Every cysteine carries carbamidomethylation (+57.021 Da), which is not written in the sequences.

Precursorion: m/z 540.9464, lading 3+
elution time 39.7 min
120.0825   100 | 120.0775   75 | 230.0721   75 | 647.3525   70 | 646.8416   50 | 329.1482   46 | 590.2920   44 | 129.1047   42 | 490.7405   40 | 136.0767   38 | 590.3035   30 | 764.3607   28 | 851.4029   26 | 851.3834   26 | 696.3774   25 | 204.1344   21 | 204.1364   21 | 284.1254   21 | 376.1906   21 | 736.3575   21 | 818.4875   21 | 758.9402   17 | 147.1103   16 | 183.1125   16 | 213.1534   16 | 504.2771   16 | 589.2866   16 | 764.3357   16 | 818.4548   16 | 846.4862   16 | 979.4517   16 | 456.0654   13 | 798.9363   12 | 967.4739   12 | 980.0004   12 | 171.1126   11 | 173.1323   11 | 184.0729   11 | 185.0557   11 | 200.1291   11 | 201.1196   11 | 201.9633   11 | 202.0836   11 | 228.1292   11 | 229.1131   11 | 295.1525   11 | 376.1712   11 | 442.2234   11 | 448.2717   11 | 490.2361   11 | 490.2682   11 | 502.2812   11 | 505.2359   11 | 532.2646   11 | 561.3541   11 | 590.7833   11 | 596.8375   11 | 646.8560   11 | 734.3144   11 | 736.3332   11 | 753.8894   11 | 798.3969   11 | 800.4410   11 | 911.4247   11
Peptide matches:
1) NDVISIKDFGGVGDGK: 0.99
Modified residues: none
Elemental formula: C70H113N19O25
Theoretical neutral mass: 1619.8155 Da
Share of listed intensity explained: 48%
Cleavages seen: 12 of 15
Neutral mass: 1619.817 Da
Stretches of unproven order: S5-I6, G11-V12, G13-D14
Labelled peaks:
  120.0825 Imm-F
  129.1047 y1-18
  147.1103 y1
  202.0836 a2
  204.1344 y2
  230.0721 b2
  295.1525 y7^2
  329.1482 b3
  376.1906 y4
  442.2234 b4
  490.2361 y10^2
  504.2771 internal IKDF
  532.2646 y6
  589.2866 y7
  590.3035 y12^2
  646.8416 y13^2
  647.3525 y13^2 iso1
  696.3774 y14^2
  736.3575 y8
  753.8894 y15^2
  851.3834 y9
  979.4517 y10

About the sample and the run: organism=Vitis vinifera. Recorded for this sample: material: leaf apoplastic fluid; extract: apoplastic proteins, methanol/ammonium acetate precipitated, in-gel trypsin digest. The digesting enzyme was trypsin. Acquisition was done on TripleTOF 6600.